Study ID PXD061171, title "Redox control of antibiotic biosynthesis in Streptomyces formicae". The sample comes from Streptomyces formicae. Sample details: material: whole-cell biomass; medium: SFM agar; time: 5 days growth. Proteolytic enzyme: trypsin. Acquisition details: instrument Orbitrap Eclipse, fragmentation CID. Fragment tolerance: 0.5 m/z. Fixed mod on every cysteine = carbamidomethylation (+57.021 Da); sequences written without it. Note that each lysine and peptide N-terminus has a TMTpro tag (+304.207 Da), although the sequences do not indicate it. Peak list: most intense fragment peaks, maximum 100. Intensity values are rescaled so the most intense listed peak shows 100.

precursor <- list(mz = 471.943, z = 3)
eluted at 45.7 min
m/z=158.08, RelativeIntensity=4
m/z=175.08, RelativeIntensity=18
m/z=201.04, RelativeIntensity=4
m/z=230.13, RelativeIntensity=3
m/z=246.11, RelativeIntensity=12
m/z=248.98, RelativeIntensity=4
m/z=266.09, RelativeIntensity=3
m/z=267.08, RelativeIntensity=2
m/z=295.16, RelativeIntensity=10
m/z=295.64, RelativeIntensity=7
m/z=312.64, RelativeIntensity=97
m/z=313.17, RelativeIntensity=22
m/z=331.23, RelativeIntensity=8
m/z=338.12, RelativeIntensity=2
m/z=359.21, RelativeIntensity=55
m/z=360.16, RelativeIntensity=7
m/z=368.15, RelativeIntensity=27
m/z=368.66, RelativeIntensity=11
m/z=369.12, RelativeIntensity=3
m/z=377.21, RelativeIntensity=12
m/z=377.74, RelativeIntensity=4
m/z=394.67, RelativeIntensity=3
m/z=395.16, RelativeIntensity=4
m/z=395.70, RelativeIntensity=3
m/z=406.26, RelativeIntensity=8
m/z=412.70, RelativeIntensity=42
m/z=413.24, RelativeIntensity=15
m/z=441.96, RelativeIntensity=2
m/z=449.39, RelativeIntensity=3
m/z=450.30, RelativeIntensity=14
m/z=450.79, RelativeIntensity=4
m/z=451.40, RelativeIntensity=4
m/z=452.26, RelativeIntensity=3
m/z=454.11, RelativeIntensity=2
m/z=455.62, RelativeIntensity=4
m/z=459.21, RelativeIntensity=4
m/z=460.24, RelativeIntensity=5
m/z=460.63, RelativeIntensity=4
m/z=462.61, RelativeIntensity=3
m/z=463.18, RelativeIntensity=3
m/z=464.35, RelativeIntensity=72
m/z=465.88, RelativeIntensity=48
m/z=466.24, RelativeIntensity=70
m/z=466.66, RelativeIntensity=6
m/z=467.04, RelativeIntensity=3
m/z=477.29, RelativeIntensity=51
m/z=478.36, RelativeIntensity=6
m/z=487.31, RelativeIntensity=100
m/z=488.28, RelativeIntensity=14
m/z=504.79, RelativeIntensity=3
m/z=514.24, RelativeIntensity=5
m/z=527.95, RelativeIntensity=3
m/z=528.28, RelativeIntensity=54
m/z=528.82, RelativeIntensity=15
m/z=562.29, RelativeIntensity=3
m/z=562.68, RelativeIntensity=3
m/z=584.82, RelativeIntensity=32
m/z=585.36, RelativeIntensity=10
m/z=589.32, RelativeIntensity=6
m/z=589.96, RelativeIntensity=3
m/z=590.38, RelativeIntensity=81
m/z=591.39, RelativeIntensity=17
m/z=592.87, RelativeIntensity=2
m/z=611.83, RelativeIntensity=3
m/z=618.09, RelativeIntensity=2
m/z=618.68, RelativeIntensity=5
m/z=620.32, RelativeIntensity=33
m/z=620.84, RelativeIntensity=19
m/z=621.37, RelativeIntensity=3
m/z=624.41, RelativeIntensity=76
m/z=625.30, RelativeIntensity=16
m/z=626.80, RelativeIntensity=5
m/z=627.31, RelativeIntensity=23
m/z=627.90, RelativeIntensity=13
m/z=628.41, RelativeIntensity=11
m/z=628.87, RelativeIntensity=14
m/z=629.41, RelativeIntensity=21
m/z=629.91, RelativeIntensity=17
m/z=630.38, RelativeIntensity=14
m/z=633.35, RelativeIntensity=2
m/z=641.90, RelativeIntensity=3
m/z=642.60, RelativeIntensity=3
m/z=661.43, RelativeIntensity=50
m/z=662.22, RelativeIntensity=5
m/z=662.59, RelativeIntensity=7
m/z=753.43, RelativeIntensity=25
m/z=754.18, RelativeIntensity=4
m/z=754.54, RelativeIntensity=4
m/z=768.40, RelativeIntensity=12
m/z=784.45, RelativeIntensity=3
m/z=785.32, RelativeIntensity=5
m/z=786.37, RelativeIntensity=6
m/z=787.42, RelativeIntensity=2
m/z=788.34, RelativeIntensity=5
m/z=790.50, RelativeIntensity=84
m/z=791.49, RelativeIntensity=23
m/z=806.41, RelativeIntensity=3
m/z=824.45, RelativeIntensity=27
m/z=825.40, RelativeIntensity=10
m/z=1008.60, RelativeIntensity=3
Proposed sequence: TAIAEHQLAR - 0.99
Modifications: only the fixed ones | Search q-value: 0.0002 | Source protein: Probable N-succinyldiaminopimelate aminotransferase DapC (KY5_4247c, A0A291QCT9) | Position in protein: 79-88
Assignments: 158.08 -> y1-NH3, 175.08 -> y1, 246.11 -> y2, 312.64 -> y5++, 359.21 -> y3, 360.16 -> y3 isotope, 377.21 -> y6++, 406.26 -> b1, 412.70 -> y7++, 449.39 -> a2, 464.35 -> b6++, 466.24 -> p-H2O+++, 477.29 -> b2, 478.36 -> b2 isotope, 487.31 -> y4, 488.28 -> y4 isotope, 504.79 -> y9++, 528.28 -> b7++, 584.82 -> b8++, 590.38 -> b3, 591.39 -> b3 isotope, 620.32 -> b9++, 624.41 -> y5, 625.30 -> y5 isotope, 661.43 -> b4, 753.43 -> y6, 790.50 -> b5, 791.49 -> b5 isotope, 824.45 -> y7, 825.40 -> y7 isotope, 1008.60 -> y9